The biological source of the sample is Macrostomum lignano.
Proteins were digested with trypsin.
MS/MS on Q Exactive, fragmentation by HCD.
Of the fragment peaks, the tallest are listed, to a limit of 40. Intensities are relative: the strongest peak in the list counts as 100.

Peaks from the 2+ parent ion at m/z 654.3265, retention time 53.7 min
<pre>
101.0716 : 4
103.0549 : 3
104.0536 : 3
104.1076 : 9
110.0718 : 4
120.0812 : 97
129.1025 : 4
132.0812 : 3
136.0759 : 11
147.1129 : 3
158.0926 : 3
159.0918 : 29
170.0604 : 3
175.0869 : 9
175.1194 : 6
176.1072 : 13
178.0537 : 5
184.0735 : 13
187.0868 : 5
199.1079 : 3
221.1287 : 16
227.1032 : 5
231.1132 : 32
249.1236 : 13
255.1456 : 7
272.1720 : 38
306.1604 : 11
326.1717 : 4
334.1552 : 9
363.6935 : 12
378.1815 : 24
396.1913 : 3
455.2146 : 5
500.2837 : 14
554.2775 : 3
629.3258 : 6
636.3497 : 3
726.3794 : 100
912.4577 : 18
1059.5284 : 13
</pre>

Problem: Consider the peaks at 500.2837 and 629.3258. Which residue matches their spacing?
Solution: For a gap of 129.0421, the match is glutamate (E), with residue mass 129.0426.

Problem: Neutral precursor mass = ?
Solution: In daltons, 1306.638, from (m/z − 1.00728) × 2.

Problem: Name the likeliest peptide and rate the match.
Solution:
* FTFWPEVEPR (0.99)

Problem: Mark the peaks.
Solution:
120.08: F immonium
158.09: y1-17
159.09: W immonium
175.12: y1
199.11: internal-PE-28
221.13: a2
227.10: internal-PE
231.11: b2-18
249.12: b2
255.15: y2-17
272.17: y2
306.16: y5-18^2
326.17: internal-PEV
334.16: internal-FW
363.69: y6^2
378.18: b3-18
396.19: b3
455.21: internal-PEVE
500.28: y4
629.33: y5
726.38: y6
912.46: y7
1059.53: y8

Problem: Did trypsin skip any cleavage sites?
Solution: The peptide contains none.